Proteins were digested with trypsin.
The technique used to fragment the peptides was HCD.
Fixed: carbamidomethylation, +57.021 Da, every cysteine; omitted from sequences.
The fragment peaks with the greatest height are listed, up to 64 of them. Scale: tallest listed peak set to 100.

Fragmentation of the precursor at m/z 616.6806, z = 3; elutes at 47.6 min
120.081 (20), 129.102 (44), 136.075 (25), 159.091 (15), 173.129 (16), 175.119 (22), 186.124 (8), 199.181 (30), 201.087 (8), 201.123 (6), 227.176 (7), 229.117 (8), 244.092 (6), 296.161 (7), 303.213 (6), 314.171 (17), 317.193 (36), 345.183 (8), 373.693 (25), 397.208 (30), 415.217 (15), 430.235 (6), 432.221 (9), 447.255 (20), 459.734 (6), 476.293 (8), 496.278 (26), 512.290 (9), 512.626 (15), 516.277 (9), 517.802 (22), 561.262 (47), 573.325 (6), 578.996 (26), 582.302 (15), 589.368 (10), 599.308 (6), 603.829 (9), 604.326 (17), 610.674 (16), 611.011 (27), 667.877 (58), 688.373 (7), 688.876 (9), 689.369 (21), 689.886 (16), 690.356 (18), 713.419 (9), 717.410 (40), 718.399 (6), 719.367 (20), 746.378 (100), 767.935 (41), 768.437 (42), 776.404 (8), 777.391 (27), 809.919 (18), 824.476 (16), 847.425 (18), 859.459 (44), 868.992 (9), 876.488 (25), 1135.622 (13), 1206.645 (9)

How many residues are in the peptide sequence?
A total of 17 residues.

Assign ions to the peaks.
- y1 +R, 175.119
- y3 +AA, 317.193
- y4 +D, 432.221
- y5 +E, 561.262
- y6++ +K, 345.183
- y7 +G, 746.378
- y7++, 373.693
- y8 +L, 859.459
- y8++, 430.235
- y10 +YL, 1135.622
- y11 +A, 1206.645
- y11++, 603.829
- y12++ +K, 667.877
- y13++ +V, 717.410
- y14++ +T, 767.935
- y14+++, 512.290
- y15++ +L, 824.476
- y16+++ +S, 578.996
- b2 +(ac)-AS, 201.087
- b3 +L, 314.171
- b4 +T, 415.217
- b7 +VKA, 713.419
- b8 +Y, 876.488
- b3-H2O, 296.161
- b4-H2O, 397.208
- b5-H2O, 496.278
- precursor-H2O+++, 610.674
- precursor-NH3+++, 611.011
- int(SL-CO), 173.129
- int(GK), 186.124
- int(LL-CO), 199.181
- int(SL), 201.123
- int(LL), 227.176
- Imm-Y, 136.075
- y14+++ isotope, 512.626
- y14++ isotope, 768.437

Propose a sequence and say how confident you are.
(ac)-ASLTVKAYLLGKEDAAR (prob. 99%)